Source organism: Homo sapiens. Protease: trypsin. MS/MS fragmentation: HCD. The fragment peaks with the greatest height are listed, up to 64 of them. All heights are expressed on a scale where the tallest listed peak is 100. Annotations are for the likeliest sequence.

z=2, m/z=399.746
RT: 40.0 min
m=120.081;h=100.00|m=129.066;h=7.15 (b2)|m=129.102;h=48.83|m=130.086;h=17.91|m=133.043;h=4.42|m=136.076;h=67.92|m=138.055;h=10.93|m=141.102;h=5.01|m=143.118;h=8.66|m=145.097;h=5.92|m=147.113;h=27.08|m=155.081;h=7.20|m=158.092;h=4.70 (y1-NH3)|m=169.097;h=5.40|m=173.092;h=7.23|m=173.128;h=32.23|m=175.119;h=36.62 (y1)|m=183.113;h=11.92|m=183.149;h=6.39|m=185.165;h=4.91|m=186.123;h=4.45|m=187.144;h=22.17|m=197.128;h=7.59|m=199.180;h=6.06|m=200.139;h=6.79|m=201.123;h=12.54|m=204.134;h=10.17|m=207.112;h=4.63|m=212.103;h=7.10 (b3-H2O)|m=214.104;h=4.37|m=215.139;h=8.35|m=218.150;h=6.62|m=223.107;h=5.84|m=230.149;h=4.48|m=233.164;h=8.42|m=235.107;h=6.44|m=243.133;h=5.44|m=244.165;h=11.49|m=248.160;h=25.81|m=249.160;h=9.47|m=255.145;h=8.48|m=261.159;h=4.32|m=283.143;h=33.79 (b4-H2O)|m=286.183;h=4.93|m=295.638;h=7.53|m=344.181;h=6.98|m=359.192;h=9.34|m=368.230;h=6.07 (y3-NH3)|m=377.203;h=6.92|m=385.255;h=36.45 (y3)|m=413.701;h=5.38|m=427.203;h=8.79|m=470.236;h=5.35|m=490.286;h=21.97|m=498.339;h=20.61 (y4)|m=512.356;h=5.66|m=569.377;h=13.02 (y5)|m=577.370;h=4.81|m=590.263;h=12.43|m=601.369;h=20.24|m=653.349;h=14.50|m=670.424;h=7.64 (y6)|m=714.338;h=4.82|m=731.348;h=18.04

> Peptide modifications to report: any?
No, none.

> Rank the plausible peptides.
GATALPLR (0.99)